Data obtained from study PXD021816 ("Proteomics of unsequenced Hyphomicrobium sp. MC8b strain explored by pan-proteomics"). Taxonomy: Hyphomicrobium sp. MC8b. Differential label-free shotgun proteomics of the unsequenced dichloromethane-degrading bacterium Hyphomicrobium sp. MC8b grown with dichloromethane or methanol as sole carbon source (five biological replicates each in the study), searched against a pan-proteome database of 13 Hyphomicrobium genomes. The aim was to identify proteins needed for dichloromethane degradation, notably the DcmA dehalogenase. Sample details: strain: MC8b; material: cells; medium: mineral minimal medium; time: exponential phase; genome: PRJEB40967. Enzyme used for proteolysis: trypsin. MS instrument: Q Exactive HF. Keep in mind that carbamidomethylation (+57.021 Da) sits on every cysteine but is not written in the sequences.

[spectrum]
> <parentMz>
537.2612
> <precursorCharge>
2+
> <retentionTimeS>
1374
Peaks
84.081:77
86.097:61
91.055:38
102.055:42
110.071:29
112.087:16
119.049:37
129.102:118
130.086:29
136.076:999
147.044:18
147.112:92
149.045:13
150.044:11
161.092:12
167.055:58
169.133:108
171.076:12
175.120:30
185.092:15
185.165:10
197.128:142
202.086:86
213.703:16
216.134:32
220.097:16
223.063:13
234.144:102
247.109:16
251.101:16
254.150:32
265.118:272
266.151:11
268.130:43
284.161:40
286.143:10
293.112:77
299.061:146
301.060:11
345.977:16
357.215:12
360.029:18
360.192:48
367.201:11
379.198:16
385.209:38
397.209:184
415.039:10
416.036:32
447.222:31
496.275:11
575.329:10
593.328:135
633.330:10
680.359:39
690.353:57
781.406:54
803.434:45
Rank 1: YETSPVYSK - near certain
Modified residues: none
Chemical formula: C49H72N10O17
Intensity explained: 74%
Bond coverage: 7 of 8
Labelled peaks: 147.112 [y1] | 234.144 [y2] | 397.209 [y3] | 496.275 [y4] | 593.328 [y5] | 680.359 [y6] | 781.406 [y7] | 293.112 [b2] | 129.102 [y1-H2O] | 130.086 [y1-NH3] | 216.134 [y2-H2O] | 379.198 [y3-H2O] | 265.118 [a2] | 169.133 [int. PV-CO] | 185.092 [int. SP] | 197.128 [int. PV] | 251.101 [int. YS] | 266.151 [int. SPV-H2O] | 284.161 [int. SPV] | 360.192 [int. PVY] | 385.209 [int. TSPV] | 447.222 [int. SPVY] | 84.081 [K-NH3 immonium] | 102.055 [E immonium] | 136.076 [Y immonium]